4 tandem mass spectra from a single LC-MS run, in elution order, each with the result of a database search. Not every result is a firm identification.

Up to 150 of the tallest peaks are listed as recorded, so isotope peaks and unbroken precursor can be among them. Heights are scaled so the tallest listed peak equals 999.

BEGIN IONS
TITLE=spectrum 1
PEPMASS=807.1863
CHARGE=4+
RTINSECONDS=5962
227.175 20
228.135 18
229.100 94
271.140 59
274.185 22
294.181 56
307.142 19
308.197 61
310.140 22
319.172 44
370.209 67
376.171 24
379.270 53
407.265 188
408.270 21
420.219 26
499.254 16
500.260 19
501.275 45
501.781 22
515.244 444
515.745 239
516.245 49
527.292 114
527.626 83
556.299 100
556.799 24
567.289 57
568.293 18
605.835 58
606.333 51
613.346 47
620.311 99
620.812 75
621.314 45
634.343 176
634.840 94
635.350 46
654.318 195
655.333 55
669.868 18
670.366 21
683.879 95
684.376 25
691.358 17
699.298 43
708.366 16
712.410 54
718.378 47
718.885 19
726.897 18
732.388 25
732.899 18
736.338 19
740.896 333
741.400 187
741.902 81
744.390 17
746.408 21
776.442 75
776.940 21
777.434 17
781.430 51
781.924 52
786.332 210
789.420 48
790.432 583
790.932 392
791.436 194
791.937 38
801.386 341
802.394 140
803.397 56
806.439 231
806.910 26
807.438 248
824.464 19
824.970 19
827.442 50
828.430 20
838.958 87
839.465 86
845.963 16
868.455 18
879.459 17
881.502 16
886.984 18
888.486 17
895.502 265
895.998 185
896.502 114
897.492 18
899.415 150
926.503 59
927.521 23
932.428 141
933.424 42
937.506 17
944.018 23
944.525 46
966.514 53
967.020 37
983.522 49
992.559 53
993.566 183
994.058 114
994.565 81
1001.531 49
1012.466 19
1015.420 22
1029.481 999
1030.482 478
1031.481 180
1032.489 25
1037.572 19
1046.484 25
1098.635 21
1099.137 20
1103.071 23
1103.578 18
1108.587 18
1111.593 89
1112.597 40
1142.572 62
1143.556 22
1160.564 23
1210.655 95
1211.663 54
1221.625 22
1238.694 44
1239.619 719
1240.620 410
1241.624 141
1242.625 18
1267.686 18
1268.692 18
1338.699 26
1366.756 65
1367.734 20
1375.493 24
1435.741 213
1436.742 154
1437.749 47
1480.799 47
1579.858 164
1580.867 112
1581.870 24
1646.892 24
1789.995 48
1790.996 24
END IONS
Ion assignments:
- y9, 1029.48
- y11, 1239.62
- b15 2+, 790.43
- y9 isotope, 1030.48
- y9 2+, 515.24
- y11 isotope, 1240.62
- b15 2+ isotope, 790.93
- y7, 801.39
- b14 2+, 740.90
- b17 2+, 895.50
- y9 2+ isotope, 515.75
- y13, 1435.74
- y6, 654.32
- b15 2+ 2nd isotope, 791.44
- internal VPIP, 407.27
- b14 2+ isotope, 741.40
- b17 2+ isotope, 896.00
- b19 2+, 993.57
- y9 2nd isotope, 1031.48
- b12 2+, 634.34
- b15, 1579.86
- y13 isotope, 1436.74
- y11 2nd isotope, 1241.62
- y8, 932.43
- y7 isotope, 802.39
- b15 3+, 527.29
- b17 2+ 2nd isotope, 896.50
- b15 isotope, 1580.87
- b10 2+, 556.30
- y11 2+, 620.31
- b13 2+, 683.88
- b11, 1210.66
- b12 2+ isotope, 634.84
- internal PM, 229.10
- b10, 1111.59
- b16 2+, 838.96
- b16 2+ isotope, 839.47
- b15 3+ isotope, 527.63
- b14 2+ 2nd isotope, 741.90
- y11 2+ isotope, 620.81
- internal VGVN, 370.21
- b13, 1366.76
- y10, 1142.57
- internal PIP, 308.20
- b8, 926.50
- internal GVN, 271.14
- b11 2+, 605.84
- y5, 567.29
- y7 2nd isotope, 803.40
- internal PVP, 294.18
- b11 isotope, 1211.66
- b6, 712.41
- b9-NH3, 966.51
- b11 2+ isotope, 606.33
- b15-H2O 2+, 781.43
- b7, 827.44
- b9, 983.52
- y9 2+ 2nd isotope, 516.25
- b17, 1790.00
- b5, 613.35
- y13 2nd isotope, 1437.75
- y13 2+, 718.38
- b14, 1480.80
- b18 2+ isotope, 944.53
- y11 2+ 2nd isotope, 621.31
- y3, 319.17
- y8 isotope, 933.42
- b10 isotope, 1112.60
- b15 2+ 3rd isotope, 791.94
- y12, 1338.70
- y4, 420.22
- y9 3rd isotope, 1032.49
- b13 2+ isotope, 684.38
- b14-NH3 2+, 732.39
- b15 2nd isotope, 1581.87
- b10 2+ isotope, 556.80
- b17 isotope, 1791.00
- internal PMF, 376.17
- b18 2+, 944.02
- y11-H2O, 1221.63
- internal VPIP isotope, 408.27
- b21 2+, 1098.64
- b21 2+ isotope, 1099.14
- b4, 500.26
- y9-NH3, 1012.47
- y13 2+ isotope, 718.89
- internal QV, 228.14
- b12 isotope, 1268.69
- y5 isotope, 568.29
- b12, 1267.69
- b17-NH3 2+, 886.98
- y11 3rd isotope, 1242.63
Top hit: KYAHLVDVGQVGVNVPIPVPLPMFSFTGSR isolated at M+1 (prob. 90%)
Monoisotopic mass: 3223.7216 Da
Intensity explained: 82%
Species: Homo sapiens

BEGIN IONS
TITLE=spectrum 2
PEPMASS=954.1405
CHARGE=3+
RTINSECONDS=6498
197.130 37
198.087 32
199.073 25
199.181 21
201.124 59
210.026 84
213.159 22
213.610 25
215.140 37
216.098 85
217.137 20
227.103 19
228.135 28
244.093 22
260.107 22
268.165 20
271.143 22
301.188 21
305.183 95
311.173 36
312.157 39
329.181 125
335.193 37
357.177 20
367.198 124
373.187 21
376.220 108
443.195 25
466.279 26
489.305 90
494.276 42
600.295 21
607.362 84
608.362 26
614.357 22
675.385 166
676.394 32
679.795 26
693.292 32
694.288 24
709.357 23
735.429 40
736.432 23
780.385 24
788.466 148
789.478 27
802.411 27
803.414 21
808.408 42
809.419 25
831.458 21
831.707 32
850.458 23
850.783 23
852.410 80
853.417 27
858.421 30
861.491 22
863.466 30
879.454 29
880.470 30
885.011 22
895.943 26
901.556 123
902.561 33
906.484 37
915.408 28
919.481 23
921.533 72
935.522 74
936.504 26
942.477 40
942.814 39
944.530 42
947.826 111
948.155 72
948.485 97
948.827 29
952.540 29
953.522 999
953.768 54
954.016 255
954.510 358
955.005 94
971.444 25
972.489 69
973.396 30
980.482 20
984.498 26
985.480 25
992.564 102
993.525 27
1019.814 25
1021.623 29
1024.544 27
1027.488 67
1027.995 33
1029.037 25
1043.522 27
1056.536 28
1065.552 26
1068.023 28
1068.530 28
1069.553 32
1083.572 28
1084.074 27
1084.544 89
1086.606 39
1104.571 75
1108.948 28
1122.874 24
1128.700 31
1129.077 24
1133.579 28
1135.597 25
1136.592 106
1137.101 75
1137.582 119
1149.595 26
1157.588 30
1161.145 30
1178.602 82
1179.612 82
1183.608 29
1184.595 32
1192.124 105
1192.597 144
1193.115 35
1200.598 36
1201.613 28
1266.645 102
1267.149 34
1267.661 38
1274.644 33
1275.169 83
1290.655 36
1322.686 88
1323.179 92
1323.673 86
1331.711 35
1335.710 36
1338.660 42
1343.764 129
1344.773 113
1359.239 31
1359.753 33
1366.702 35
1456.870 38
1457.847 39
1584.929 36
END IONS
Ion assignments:
- y6, 675.39
- y7, 788.47
- y20-NH3 2+, 1192.60
- y12, 1343.76
- b3, 329.18
- y8, 901.56
- y12 isotope, 1344.77
- y4, 376.22
- y19 2+, 1136.59
- y20-H2O 2+, 1192.12
- y21 2+, 1266.65
- y3, 305.18
- y5, 489.31
- b2, 216.10
- y19 2+ isotope, 1137.10
- y2-NH3, 201.12
- b3-NH3, 312.16
- y13, 1456.87
- y21 2+ 2nd isotope, 1267.66
- y14, 1584.93
- b3-H2O, 311.17
- y23 2+, 1366.70
- y21 2+ isotope, 1267.15
- y8 isotope, 902.56
- y6 isotope, 676.39
- b2-H2O, 198.09
- y10, 1128.70
- b2-NH3, 199.07
- b16-H2O 2+, 971.44
- b4-NH3, 443.20
- y15 2+, 861.49
- a3, 301.19
Top hit: QSLMQ(deam)C(cam)QDFHQLSQNLLLWLASAK (prob. 40%); else QSLMQC(cam)QDFHQLSQNLLLWLASAK isolated at M+1 (prob. 35%); else QSLMQC(cam)QDFHQ(deam)LSQNLLLWLASAK (prob. 20%)
Species: Homo sapiens

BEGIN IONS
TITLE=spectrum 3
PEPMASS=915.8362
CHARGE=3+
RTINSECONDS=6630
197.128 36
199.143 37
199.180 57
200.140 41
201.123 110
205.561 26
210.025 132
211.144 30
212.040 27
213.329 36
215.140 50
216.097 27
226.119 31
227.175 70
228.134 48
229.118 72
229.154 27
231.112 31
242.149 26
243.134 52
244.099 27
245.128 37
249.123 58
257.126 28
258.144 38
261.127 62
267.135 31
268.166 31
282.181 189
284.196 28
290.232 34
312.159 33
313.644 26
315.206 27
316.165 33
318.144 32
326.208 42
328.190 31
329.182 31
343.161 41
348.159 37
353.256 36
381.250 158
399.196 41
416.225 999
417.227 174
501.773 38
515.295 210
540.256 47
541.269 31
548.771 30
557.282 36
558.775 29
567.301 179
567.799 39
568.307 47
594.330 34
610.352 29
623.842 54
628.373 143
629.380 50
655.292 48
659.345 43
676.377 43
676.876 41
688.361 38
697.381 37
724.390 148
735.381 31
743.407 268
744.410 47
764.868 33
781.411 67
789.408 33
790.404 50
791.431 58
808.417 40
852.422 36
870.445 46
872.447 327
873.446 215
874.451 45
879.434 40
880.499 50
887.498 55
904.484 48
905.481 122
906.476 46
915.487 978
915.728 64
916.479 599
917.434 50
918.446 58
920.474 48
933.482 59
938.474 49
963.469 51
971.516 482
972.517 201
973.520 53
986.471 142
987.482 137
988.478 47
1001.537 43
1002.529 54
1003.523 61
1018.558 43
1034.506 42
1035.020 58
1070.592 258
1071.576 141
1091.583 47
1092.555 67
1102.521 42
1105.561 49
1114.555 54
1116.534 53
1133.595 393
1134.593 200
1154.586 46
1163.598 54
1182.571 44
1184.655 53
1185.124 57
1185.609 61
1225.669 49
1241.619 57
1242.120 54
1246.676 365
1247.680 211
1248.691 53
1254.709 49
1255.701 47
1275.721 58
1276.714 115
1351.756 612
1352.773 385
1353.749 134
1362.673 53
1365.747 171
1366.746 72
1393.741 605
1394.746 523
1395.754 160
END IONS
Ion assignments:
- y4, 416.23
- y13, 1351.76
- b12, 1393.74
- b12 isotope, 1394.75
- y9, 971.52
- b10, 1133.60
- b11, 1246.68
- y8, 872.45
- y7, 743.41
- y10, 1070.59
- y8 isotope, 873.45
- b11 isotope, 1247.68
- y5, 515.30
- y9 isotope, 972.52
- b10 isotope, 1134.59
- internal PAL, 282.18
- b10 2+, 567.30
- y4 isotope, 417.23
- a12, 1365.75
- b12 2nd isotope, 1395.75
- internal PALV, 381.25
- y6, 628.37
- b8, 905.48
- b24-H2O 2+, 1276.71
- internal ID-CO, 201.12
- a12 isotope, 1366.75
- internal ID, 229.12
- b14 2+, 781.41
- b7, 791.43
- b16 2+, 887.50
- b11 2+, 623.84
- y9 2nd isotope, 973.52
- b11 2nd isotope, 1248.69
- internal TL, 215.14
- y6 isotope, 629.38
- y12, 1254.71
- internal LN, 228.13
- y7 isotope, 744.41
- y8 2nd isotope, 874.45
- b18 2+, 1001.54
- y13 2+, 676.38
- b9, 1018.56
- y4-NH3, 399.20
- internal NID, 343.16
- y13 2+ isotope, 676.88
- internal LN-CO, 200.14
- b10 2+ isotope, 567.80
- b12-H2O 2+, 688.36
- y2-NH3, 245.13
- b12 2+, 697.38
- internal VV, 199.14
- internal VP, 197.13
- internal FPA, 316.17
- internal TLN, 329.18
- internal ALV, 284.20
Top hit: RLYGSTLNIDLFPALVVEDLVPGSR isolated at M+1 (prob. 90%)
Monoisotopic mass: 2743.4909 Da
Intensity explained: 58%
Species: Homo sapiens

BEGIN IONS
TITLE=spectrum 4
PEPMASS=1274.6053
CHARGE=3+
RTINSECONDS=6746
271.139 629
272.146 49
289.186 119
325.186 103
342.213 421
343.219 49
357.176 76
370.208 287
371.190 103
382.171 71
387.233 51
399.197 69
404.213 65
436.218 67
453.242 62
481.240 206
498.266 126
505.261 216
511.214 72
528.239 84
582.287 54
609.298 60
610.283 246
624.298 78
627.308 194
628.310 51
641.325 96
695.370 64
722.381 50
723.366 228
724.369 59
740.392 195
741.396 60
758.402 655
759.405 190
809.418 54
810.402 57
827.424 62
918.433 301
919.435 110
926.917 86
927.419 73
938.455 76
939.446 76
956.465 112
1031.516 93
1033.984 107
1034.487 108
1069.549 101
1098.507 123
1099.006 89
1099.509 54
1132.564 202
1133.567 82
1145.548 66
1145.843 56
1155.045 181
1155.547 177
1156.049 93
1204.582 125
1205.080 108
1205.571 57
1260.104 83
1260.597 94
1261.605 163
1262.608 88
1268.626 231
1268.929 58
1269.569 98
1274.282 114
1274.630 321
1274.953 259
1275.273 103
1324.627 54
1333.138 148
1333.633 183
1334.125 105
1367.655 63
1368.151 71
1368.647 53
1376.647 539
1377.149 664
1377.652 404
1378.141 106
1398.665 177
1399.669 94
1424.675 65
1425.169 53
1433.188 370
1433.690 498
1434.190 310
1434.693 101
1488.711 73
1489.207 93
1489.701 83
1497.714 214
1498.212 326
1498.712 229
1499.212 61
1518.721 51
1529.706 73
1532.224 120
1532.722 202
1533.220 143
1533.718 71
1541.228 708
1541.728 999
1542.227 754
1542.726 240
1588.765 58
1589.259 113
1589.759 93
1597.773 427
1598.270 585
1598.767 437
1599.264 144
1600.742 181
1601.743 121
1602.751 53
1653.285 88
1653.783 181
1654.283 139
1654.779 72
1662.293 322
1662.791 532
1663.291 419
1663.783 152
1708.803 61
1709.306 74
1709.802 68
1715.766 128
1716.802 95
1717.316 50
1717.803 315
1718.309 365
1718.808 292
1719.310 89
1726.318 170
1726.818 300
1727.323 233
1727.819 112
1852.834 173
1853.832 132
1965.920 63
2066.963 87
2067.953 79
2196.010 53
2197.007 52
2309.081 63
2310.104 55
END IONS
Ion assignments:
- y28 2+ isotope, 1541.73
- y28 2+ 2nd isotope, 1542.23
- y28 2+, 1541.23
- y25 2+ isotope, 1377.15
- y8, 758.40
- b3, 271.14
- y29 2+ isotope, 1598.27
- y25 2+, 1376.65
- y30 2+ isotope, 1662.79
- y26 2+ isotope, 1433.69
- y29 2+ 2nd isotope, 1598.77
- y29 2+, 1597.77
- a4, 342.21
- y30 2+ 2nd isotope, 1663.29
- y25 2+ 2nd isotope, 1377.65
- y26 2+, 1433.19
- y31-NH3 2+ isotope, 1718.31
- y27 2+ isotope, 1498.21
- y30 2+, 1662.29
- y31-NH3 2+, 1717.80
- y26 2+ 2nd isotope, 1434.19
- y9, 918.43
- y31 2+ isotope, 1726.82
- y31-NH3 2+ 2nd isotope, 1718.81
- b4, 370.21
- b6-NH3, 610.28
- y28 2+ 3rd isotope, 1542.73
- y31 2+ 2nd isotope, 1727.32
- y27 2+ 2nd isotope, 1498.71
- b7-NH3, 723.37
- y5, 505.26
- y27 2+, 1497.71
- b5-NH3, 481.24
- b27 2+ isotope, 1532.72
- y11, 1132.56
- b7, 740.39
- b6, 627.31
- y8 isotope, 759.41
- y24 2+ isotope, 1333.63
- y30-H2O 2+ isotope, 1653.78
- y21 2+, 1155.05
- y15, 1600.74
- y21 2+ isotope, 1155.55
- y13, 1398.67
- y17, 1852.83
- y31 2+, 1726.32
- y12, 1261.61
- y30 2+ 3rd isotope, 1663.78
- y24 2+, 1333.14
- y29 2+ 3rd isotope, 1599.26
- b27 2+ 2nd isotope, 1533.22
- y30-H2O 2+ 2nd isotope, 1654.28
- y17 isotope, 1853.83
- y16, 1715.77
- b5, 498.27
- y22 2+, 1204.58
- y20 2+, 1098.51
- y15 isotope, 1601.74
- b27 2+, 1532.22
- y3, 289.19
- parent 3+, 1274.28
- y29-H2O 2+ isotope, 1589.26
- b9, 956.47
- y31 2+ 3rd isotope, 1727.82
- y9 isotope, 919.44
- y22 2+ isotope, 1205.08
- y19 2+ isotope, 1034.49
- y19 2+, 1033.98
- y24 2+ 2nd isotope, 1334.13
- y8-NH3 2+, 371.19
- y26 2+ 3rd isotope, 1434.69
- b10, 1069.55
- y23-NH3 2+ isotope, 1260.60
- y13 isotope, 1399.67
- y29-H2O 2+ 2nd isotope, 1589.76
- y21 2+ 2nd isotope, 1156.05
- y27-H2O 2+ isotope, 1489.21
- y10, 1031.52
- y20 2+ isotope, 1099.01
- y31-NH3 2+ 3rd isotope, 1719.31
- y12 isotope, 1262.61
- y30-H2O 2+, 1653.29
- y19, 2066.96
- y17 2+, 926.92
- y23-NH3 2+, 1260.10
- y27-H2O 2+ 2nd isotope, 1489.70
- y11 isotope, 1133.57
- y19 isotope, 2067.95
- internal VQE, 357.18
- b9-NH3, 939.45
- b9-H2O, 938.46
- y14, 1529.71
- y17 2+ isotope, 927.42
- y27-H2O 2+, 1488.71
- y30-H2O 2+ 3rd isotope, 1654.78
- b27 2+ 3rd isotope, 1533.72
- internal GNVQ, 399.20
- y4, 404.21
- y21, 2309.08
- y18, 1965.92
- b8, 827.42
- y27 2+ 3rd isotope, 1499.21
- b7 isotope, 741.40
- b6-H2O, 609.30
- b7-NH3 isotope, 724.37
- y29-H2O 2+, 1588.77
- y22 2+ 2nd isotope, 1205.57
- b8-NH3, 810.40
- b8-H2O, 809.42
- y20 2+ 2nd isotope, 1099.51
- y24-NH3 2+, 1324.63
- y20, 2196.01
- y15 2nd isotope, 1602.75
- y20 isotope, 2197.01
- b6 isotope, 628.31
- b7-H2O, 722.38
- a4 isotope, 343.22
Top hit: VGNVQELSELSEQVLETLHDAMHETLC(cam)PGVTDAAK isolated at M+1 (prob. 90%)
Monoisotopic mass: 3819.8295 Da
Intensity explained: 89%
Species: Homo sapiens

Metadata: Sampled organism(s): Homo sapiens. Sample conditions: material: lung tissue; clinical group: lung adenocarcinoma tumor; method: nanoLC-MS/MS, Q Exactive Plus, data-dependent, label-free. The peptides result from digestion with trypsin. Fragmented using HCD.